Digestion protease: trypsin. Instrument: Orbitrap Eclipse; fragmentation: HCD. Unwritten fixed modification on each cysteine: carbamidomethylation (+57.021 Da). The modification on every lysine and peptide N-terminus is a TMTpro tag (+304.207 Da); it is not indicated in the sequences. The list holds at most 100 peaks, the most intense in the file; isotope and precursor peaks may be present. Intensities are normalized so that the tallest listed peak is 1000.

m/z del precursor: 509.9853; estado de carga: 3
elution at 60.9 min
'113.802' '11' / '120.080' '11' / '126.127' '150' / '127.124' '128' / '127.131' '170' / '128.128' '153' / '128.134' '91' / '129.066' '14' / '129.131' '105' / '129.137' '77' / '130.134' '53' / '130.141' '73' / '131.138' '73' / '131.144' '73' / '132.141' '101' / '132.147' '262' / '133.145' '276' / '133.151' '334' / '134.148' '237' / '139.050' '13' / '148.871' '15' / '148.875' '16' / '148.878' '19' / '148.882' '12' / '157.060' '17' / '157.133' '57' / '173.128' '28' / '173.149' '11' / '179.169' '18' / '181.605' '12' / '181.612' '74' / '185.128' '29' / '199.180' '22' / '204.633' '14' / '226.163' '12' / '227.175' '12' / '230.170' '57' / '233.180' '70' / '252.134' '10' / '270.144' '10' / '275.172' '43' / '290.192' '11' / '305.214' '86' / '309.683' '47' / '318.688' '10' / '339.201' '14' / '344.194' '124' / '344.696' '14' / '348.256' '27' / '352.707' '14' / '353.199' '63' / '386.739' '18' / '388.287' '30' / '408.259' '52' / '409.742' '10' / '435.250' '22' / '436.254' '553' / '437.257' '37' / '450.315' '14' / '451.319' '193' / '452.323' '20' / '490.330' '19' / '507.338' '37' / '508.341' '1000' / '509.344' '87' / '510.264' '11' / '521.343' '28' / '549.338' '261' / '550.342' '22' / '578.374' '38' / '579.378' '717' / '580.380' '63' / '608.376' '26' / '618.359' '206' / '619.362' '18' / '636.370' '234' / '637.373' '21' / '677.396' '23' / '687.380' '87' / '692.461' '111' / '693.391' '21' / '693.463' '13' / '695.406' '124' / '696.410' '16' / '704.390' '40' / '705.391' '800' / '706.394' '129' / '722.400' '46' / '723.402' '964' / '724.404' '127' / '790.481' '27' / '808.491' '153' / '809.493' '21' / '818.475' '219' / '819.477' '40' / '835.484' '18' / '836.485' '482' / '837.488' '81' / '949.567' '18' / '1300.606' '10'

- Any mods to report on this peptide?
  Nope.

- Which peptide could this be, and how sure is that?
  MLSSLLAGK, probability 99%

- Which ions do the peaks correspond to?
  508.341	y2
723.402	b4
705.391	b4-18
579.378	y3
436.254	b1
836.485	b5
133.151	reporter
133.145	reporter
132.147	reporter
549.338	b2
134.148	reporter
636.370	b3
818.475	b5-18
618.359	b3-18
451.319	y1
127.131	reporter
808.491	a5
128.128	reporter
126.127	reporter
706.394	b4-18 isotope
127.124	reporter
724.404	b4 isotope
695.406	a4
692.461	y4
129.131	reporter
132.141	reporter
128.134	reporter
509.344	y2 isotope
305.214	intact tag
837.488	b5 isotope
129.137	reporter
131.144	reporter
131.138	reporter
130.141	reporter
580.380	y3 isotope
157.133	internal LA-28
130.134	reporter
408.259	a1
819.477	b5-18 isotope
437.257	b1 isotope
185.128	internal LA
521.343	a2
608.376	a3
550.342	b2 isotope
199.180	internal LL-28
809.493	a5 isotope
637.373	b3 isotope
452.323	y1 isotope
490.330	y2-18
619.362	b3-18 isotope
949.567	b6
696.410	a4 isotope
129.066	internal AG
693.463	y4 isotope
226.163	y1(2+)
227.175	internal LL
290.192	y3(2+)

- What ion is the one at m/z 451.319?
  m/z 451.319 is due to y1, that is, the last residue (K), charge 1+.

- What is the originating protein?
  Cystathionine beta-synthase (CBS, P35520), residues 464 to 472.

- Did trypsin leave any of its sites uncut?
  The peptide contains none.

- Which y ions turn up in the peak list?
  y1, y2, y3 and y4.